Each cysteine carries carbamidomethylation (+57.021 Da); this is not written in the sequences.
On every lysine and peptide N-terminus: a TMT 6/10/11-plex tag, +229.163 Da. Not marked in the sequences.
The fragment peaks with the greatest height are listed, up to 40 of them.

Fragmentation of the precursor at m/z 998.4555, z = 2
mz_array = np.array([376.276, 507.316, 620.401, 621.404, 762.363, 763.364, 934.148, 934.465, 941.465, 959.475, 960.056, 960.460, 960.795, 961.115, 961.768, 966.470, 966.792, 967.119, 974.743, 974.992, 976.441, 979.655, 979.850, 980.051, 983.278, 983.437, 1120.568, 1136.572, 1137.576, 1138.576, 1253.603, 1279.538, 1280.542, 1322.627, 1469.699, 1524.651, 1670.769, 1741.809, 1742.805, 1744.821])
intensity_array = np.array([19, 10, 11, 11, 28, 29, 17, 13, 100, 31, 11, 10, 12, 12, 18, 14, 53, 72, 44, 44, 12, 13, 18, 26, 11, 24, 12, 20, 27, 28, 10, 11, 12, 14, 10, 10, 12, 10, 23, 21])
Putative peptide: NSFS[Phospho]DEEEELMK
Chance of being right: 0.55
Lower-ranked matches: NS[Phospho]FSDEEEELMK (prob. 0.35)
Protein match: Kelch domain-containing protein, putative (PF3D7_1468100, Q8IKF6)
Location: 764-775
Neutral mass: 1994.896 Da
What each peak is, assuming the first:
376.276,y1
507.316,y2
620.401,y3
1136.572,y7
762.363,b5-H3PO4
1137.576,y7 M+1
1138.576,y7 M+2

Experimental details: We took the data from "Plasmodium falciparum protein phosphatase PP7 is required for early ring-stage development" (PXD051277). Sample organism: Plasmodium falciparum 3D7. The digest was prepared with trypsin. The fragmentation method was CID, and the measurements were made on Orbitrap Eclipse.